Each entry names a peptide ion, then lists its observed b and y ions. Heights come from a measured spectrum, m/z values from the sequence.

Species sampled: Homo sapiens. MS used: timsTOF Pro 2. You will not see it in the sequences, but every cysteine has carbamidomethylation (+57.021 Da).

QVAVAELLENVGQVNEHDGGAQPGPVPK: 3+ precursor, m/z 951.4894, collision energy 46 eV
950.4690: 100 (y19++)
893.4476: 69 (y18++)
398.2398: 65 (b4)
594.3610: 59 (y6)
1178.5801: 56 (b23++)
469.2769: 54 (b5)
953.5302: 54 (b9)
907.4996: 53 (y10)
701.8391: 51 (y14++)
711.4036: 50 (b7)
1128.0743: 49 (y22++)
1014.9903: 48 (y20++)
244.1656: 46 (y2)
1192.5957: 45 (y23++)
598.3195: 44 (b6)
1686.8195: 42 (y17)
1277.6484: 41 (y25++)
1166.6416: 41 (b11)
497.3082: 39 (y5)
843.9133: 37 (y17++)
1067.5731: 37 (b10)
1071.5323: 37 (y21++)
1313.1670: 36 (y26++)
824.4876: 36 (b8)
1022.5266: 35 (y11)
1228.1143: 35 (y24++)
1362.7012: 35 (y27++)
793.4567: 31 (y8)
1288.6281: 27 (y13)
580.2964: 12 (y12++)

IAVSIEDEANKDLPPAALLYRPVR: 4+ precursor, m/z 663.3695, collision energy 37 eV
458.7900: 100 (y7++)
683.4219: 76 (y12++)
626.8799: 75 (y11++)
1084.0790: 66 (y19++)
578.3535: 60 (y10++)
962.0442: 50 (y17++)
897.5229: 48 (y16++)
1019.5576: 42 (y18++)
284.1969: 40 (b3)
924.4911: 34 (b18++)
740.9354: 24 (y13++)

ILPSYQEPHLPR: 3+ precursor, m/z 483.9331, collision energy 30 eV
748.4100: 100 (y6)
520.2696: 84 (y8++)
612.3120: 79 (y10++)
261.6610: 57 (y4++)
563.7856: 43 (y9++)
619.3674: 43 (y5)
310.1874: 41 (y5++)
876.4686: 38 (y7)
831.4247: 33 (b7)
1039.5320: 28 (y8)
1126.5640: 25 (y9)
522.3147: 21 (y4)
385.2558: 19 (y3)
1223.6167: 10 (y10)

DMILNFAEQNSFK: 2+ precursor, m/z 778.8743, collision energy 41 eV
752.3574: 100 (y6)
1084.5059: 60 (y9)
970.4629: 53 (y8)
1197.5898: 52 (y10)
623.3148: 44 (y5)
823.3945: 38 (y7)
247.0747: 35 (b2)
381.2133: 32 (y3)
495.2562: 30 (y4)
360.1588: 30 (b3)
1310.6740: 29 (y11)
734.3542: 18 (b6)
473.2428: 16 (b4)
805.3913: 12 (b7)